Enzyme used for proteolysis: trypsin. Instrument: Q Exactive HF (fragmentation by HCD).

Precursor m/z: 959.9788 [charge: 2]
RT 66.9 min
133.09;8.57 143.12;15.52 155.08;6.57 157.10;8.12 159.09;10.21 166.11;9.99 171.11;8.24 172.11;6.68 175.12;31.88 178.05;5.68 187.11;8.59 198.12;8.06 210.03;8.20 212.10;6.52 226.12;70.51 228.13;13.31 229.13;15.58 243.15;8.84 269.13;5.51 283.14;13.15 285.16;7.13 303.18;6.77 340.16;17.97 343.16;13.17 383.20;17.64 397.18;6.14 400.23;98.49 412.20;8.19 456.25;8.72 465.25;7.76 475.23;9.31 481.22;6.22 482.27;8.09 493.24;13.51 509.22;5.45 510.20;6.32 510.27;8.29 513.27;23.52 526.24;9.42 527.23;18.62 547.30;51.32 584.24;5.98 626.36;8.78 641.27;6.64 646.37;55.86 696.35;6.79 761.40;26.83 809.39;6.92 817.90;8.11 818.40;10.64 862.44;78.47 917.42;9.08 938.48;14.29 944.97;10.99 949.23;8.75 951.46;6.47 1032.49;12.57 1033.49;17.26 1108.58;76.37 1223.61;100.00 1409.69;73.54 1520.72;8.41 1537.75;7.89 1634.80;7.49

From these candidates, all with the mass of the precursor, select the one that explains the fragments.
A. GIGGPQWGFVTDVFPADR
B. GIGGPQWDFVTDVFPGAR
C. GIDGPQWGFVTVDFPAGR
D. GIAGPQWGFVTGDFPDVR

(B)

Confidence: almost certain
Ions assigned: y1 +R 175.12, y3 +GA 303.18, y4 +P 400.23, y5 +F 547.30, y6 +V 646.37, y7 +D 761.40, y8 +T 862.44, y10 +FV 1108.58, y11 +D 1223.61, y12 +W 1409.69, y13 +Q 1537.75, y14 +P 1634.80, y14^2+ 817.90, b2 +GI 171.11, b3 +G 228.13, b4 +G 285.16, b6 +PQ 510.27, b7 +W 696.35, y2-17 229.13, y4-17 383.20, y13-17 1520.72, y14-17^2+ 809.39, b6-17 493.24, a2 143.12, a6 482.27, prec-17^2+ 951.46, int GP 155.08, int PQ-28 198.12, int GGP 212.10, int PQ 226.12, int GPQ 283.14, int GGPQ 340.16, int PQW 412.20, int PQWD 527.23, imm W 159.09, y14^2+ isotope 818.40